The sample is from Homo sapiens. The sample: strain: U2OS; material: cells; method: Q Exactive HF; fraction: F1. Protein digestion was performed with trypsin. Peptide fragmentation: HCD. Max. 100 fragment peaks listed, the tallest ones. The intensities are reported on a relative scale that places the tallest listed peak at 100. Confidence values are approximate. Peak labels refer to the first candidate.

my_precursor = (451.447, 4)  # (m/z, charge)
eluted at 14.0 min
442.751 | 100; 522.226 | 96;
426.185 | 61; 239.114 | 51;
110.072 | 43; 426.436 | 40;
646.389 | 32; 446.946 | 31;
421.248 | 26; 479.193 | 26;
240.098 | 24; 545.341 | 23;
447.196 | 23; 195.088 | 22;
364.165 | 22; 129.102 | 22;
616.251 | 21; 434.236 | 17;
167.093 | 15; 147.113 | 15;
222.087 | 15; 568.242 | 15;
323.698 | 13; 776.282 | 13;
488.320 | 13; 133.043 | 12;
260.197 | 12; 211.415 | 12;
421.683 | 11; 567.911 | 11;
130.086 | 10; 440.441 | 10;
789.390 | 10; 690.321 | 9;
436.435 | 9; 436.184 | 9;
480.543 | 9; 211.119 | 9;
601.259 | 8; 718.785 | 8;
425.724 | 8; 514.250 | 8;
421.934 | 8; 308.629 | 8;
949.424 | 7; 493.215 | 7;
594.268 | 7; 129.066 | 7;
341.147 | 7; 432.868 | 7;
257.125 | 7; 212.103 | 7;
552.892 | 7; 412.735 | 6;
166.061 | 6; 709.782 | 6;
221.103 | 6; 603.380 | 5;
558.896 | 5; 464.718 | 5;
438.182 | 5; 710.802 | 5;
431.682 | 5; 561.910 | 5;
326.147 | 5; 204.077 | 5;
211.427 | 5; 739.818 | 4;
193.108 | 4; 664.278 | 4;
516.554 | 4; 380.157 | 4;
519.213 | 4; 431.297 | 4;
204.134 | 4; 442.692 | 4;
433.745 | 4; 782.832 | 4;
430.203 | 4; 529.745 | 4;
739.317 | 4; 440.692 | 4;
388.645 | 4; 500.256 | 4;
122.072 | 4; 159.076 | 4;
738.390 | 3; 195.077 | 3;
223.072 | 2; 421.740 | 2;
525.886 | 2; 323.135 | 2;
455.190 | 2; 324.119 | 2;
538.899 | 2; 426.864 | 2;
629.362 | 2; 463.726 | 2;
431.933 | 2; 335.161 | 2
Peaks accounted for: immonium H 110.072 | y(1)-18 129.102 | y(1)-17 130.086 | immonium C(cam) 133.043 | y(1) 147.113 | y(2) 204.134 | a(2) 211.119 | b(2)-18 221.103 | b(2) 239.114 | y(4)^2+ 240.098 | y(5)^2+ 308.629 | b(3) 326.147 | y(3) 364.165 | y(6)^2+ 388.645 | y(14)^4+ 426.185 | y(14)^4+ isotope 426.436 | SGER internal 430.203 | y(7)^2+ 438.182 | p-18^4+ 446.946 | p-17^4+ 447.196 | b(8)^2+ 464.718 | y(4) 479.193 | b(12)^3+ 480.543 | y(12)^3+ 493.215 | b(9)^2+ 514.250 | y(13)^3+ 522.226 | b(14)^3+ 552.892 | y(14)^3+ 567.911 | y(9)^2+ 568.242 | b(10)^2+ 594.268 | y(5) 616.251 | y(11)^2+ 710.802 | y(12)^2+ 739.317 | y(12)^2+ isotope 739.818 | y(6) 776.282 | y(13)^2+ 782.832
First choice: THSGERPYVC(+57.02)HDC(+57.02)GK (99%)
Mods: carbamidomethylation on C10 and carbamidomethylation on C13 | Formula: C73H111N25O25S2 | Bond coverage: 12 of 14 | From protein: Zinc finger protein 12 (ZNF12, P17014) | Location: 374-388 | Taxon: Homo sapiens | Measured neutral mass: 1801.759 Da | Residues whose order the peaks leave open: E5-R6, P7-Y8